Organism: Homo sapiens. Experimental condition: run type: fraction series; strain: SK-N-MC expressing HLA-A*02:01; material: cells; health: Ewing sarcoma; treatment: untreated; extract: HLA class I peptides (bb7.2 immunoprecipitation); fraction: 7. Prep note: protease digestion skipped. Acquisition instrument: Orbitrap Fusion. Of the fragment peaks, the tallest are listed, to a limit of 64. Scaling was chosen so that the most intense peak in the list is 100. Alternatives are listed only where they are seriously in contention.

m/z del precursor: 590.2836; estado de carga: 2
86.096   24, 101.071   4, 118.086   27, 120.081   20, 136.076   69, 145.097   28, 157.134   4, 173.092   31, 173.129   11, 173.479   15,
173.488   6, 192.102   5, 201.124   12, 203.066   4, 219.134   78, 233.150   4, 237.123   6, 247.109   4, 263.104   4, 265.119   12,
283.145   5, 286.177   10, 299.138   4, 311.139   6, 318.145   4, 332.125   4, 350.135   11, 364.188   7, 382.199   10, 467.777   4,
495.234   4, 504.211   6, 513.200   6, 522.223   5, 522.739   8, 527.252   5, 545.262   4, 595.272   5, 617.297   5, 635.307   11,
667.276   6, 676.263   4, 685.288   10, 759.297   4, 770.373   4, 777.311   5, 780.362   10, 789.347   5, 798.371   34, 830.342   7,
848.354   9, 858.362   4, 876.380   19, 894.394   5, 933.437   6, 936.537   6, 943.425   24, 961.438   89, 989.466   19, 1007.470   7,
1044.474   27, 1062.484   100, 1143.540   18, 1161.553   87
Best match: TAISDFYYTV (confidence 99%)
PTMs: none | Molecular formula: C56H78N10O18 | Explained intensity: 75% | Source protein: Selenoprotein N (SELENON, Q9NZV5) | Residues: 279-288 | Organism: Homo sapiens | Measured neutral mass: 1178.553 Da | Order taken from the database: T1-A2, S4-F6
Explained peaks: 86.096 L/I immonium, 118.086 y_1, 120.081 F immonium, 136.076 Y immonium, 145.097 a_2, 173.092 b_2, 201.124 y_2-H2O, 203.066 int. SD, 219.134 y_2, 237.123 int. YT-CO, 247.109 int. YT-H2O, 263.104 int. DF, 265.119 int. YT, 283.145 int. FY-CO, 286.177 b_3, 311.139 int. FY, 332.125 int. SDF-H2O, 350.135 int. SDF, 364.188 y_3-H2O, 382.199 y_3, 513.200 int. SDFY, 527.252 y_4-H2O, 545.262 y_4, 617.297 b_6-H2O, 635.307 b_6, 770.373 a_7, 780.362 b_7-H2O, 789.347 y_6-H2O, 798.371 b_7, 876.380 y_7-H2O, 894.394 y_7, 933.437 a_8, 943.425 b_8-H2O, 961.438 b_8, 989.466 y_8-H2O, 1007.470 y_8, 1044.474 b_9-H2O, 1062.484 b_9